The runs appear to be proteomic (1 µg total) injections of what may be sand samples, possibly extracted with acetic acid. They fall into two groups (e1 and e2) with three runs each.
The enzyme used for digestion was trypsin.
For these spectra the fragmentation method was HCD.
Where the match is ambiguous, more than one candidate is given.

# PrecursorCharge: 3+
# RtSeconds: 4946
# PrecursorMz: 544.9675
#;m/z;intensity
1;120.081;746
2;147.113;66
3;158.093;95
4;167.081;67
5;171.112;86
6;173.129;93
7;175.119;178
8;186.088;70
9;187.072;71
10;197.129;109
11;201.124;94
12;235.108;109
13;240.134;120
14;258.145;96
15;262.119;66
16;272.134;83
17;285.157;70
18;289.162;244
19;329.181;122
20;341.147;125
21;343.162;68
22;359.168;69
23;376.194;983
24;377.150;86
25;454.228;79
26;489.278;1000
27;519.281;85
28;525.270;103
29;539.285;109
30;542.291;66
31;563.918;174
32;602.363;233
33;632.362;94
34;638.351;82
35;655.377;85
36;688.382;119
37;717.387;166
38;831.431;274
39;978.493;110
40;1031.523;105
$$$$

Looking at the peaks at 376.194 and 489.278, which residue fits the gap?
The difference is 113.084, which corresponds to leucine or isoleucine (L/I), residue mass 113.084.

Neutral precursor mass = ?
1631.881 Da, where the mass equals 3 times (m/z − 1.00728).

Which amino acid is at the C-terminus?
Arginine, i.e. R.

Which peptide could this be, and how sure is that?
IGSIANVFNDLLSGGR
ID confidence: 90%

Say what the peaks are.
175.12: y1
289.16: y3
376.19: y4
489.28: y5
602.36: y6
717.39: y7
831.43: y8
978.49: y9
539.29: y10++
171.11: b2
258.15: b3
655.38: b7
1031.52: b10
158.09: y1-NH3
272.13: y3-NH3
359.17: y4-NH3
240.13: b3-H2O
638.35: b7-NH3
173.13: int SI-CO
186.09: int AN
201.12: int SI
262.12: int FN
285.16: int ANV
329.18: int GSIA
343.16: int NDL
120.08: imm(F)

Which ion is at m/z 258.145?
You are looking at b3 at m/z 258.145, which corresponds to the first 3 residues (IGS), charge 1+.

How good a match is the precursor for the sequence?
m/z calculated: 544.9616. Resulting error: +10.7 ppm.